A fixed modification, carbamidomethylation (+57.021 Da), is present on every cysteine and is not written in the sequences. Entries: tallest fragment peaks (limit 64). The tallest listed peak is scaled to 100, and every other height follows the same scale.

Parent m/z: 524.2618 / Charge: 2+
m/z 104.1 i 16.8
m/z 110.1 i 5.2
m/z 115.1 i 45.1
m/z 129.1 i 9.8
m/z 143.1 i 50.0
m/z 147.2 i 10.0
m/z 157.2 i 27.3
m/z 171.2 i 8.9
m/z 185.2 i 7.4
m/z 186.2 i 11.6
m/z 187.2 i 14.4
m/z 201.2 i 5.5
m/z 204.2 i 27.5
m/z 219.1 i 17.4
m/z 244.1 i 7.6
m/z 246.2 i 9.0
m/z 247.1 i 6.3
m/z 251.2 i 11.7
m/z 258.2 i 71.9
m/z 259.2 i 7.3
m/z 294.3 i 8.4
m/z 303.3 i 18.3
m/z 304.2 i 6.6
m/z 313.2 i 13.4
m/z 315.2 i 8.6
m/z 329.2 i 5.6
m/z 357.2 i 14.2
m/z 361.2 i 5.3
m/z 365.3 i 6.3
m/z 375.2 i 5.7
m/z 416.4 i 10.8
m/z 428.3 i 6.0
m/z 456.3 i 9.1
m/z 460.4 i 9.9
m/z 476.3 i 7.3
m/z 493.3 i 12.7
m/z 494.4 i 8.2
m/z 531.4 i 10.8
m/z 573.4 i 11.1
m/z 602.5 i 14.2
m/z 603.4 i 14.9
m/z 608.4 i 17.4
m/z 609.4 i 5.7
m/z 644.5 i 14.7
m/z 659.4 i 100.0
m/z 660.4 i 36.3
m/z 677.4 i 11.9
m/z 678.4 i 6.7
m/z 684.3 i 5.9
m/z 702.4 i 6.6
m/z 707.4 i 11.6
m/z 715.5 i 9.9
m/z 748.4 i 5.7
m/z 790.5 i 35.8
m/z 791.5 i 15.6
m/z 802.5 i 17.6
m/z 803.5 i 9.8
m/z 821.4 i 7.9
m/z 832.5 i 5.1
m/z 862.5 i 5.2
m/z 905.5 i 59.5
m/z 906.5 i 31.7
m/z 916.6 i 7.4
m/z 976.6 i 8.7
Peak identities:
147.2 → y1 +K
204.2 → y2 +G
303.3 → y3 +V
416.4 → y4 +L
531.4 → y5 +D
602.5 → y6 +A
659.4 → y7 +G
790.5 → y8 +M
905.5 → y9 +D
976.6 → y10 +A
143.1 → b2 +AA
258.2 → b3 +D
129.1 → y1-H2O
186.2 → y2-H2O
187.2 → y2-NH3
428.3 → b5-H2O
115.1 → a2
361.2 → a4
104.1 → M immonium
660.4 → y7 isotope
791.5 → y8 isotope
906.5 → y9 isotope
Rank 1: AADMGADLVGK (99%)
Modified residues: none | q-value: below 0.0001 | Organism: Nitrosopumilus maritimus | Neutral mass: 1046.509 Da | Order taken from the database: none

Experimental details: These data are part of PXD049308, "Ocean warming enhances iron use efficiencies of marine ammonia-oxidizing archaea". This sample is of Nitrosopumilus maritimus SCM1 origin. Conditions of this sample: strain: SCM1; material: whole cells; medium: trace metal clean medium with 1 mM ammonia. Protein digestion was performed with trypsin. Measured on Orbitrap Fusion. Expect fragment mass errors of up to 0.5 m/z.